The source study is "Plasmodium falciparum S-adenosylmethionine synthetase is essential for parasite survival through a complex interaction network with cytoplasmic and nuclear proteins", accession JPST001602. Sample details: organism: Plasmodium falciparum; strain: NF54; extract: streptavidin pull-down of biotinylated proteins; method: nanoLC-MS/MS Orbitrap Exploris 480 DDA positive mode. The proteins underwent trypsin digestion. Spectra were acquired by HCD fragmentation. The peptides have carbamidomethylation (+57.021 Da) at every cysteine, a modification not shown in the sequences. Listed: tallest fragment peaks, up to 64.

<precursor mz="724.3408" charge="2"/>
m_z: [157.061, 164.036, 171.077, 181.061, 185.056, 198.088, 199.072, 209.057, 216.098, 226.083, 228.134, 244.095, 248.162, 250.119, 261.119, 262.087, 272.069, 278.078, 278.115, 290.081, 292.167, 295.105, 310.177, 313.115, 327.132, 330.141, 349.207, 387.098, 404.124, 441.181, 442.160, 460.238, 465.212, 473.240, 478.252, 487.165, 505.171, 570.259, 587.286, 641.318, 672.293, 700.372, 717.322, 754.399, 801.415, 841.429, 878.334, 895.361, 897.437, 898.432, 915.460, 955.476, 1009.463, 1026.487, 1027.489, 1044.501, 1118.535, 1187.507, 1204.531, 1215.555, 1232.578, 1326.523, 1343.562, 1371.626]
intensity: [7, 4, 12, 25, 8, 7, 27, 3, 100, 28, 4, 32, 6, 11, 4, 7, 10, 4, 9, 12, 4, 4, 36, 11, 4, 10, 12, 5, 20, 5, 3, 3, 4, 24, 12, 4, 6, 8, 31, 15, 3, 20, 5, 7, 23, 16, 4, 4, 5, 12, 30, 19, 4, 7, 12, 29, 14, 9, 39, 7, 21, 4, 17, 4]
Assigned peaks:
m/z 248.16: y2 +TK
m/z 349.21: y3 +T
m/z 478.25: y4 +E
m/z 641.32: y5 +Y
m/z 754.40: y6 +L
m/z 841.43: y7 +S
m/z 955.48: y8 +N
m/z 1118.54: y9 +Y
m/z 1232.58: y10 +N
m/z 216.10: b2 +SQ
m/z 330.14: b3 +N
m/z 460.24: y4-H2O
m/z 1215.56: y10-NH3
m/z 198.09: b2-H2O
m/z 199.07: b2-NH3
m/z 313.12: b3-NH3
Sequence: SQNYNSLYETTK [99%]
Monoisotopic mass: 1446.6627 Da; Precursor error: +3.0 ppm; Share of listed intensity explained: 33%; Measured neutral mass: 1446.667 Da; Order taken from the database: S1-Q2, T11-K12
Likely interfering peptide: NECENTLNYYK (2+), giving b2 244.10, y2 310.18, b3 404.12, y3 473.24, y4 587.29, y5 700.37, y6 801.42, y7 915.46, y8 1044.50, y9 1204.53